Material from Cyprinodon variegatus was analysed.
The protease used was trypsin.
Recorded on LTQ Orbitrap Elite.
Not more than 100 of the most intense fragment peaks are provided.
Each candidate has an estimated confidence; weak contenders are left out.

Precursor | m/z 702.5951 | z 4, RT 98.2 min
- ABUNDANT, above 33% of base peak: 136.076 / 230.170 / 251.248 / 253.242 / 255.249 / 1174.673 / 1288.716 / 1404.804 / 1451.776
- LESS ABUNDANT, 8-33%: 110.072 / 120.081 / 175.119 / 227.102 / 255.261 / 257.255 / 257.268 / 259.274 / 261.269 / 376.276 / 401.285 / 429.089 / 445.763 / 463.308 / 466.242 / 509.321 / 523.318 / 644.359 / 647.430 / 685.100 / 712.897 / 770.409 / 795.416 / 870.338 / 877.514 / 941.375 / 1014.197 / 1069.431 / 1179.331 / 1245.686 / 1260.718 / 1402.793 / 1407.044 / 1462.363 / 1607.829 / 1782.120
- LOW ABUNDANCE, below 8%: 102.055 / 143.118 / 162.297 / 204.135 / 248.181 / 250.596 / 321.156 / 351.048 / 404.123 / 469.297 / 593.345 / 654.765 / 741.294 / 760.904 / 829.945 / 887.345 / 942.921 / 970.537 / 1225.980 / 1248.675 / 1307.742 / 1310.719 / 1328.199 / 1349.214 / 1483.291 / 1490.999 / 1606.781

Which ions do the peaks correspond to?
y1 = 175.119 | y3 = 466.242 | y5 = 741.294 | y6 = 870.338 | y7 = 941.375 | y8 = 1069.431 | b5++ = 523.318 | b6 = 1174.673 | b7 = 1288.716 | b8 = 1451.776 | y2-NH3 = 321.156 | b9-H2O++ = 760.904 | b10-H2O = 1607.829 | a7 = 1260.718 | C(cam)DQ internal = 404.123 | immonium E = 102.055 | immonium Y = 136.076 | intact tag = 230.170

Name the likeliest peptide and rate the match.
(tmt)-LK(tmt)ESEENYSSLQAEC(cam)DQYR
Estimated confidence: 99%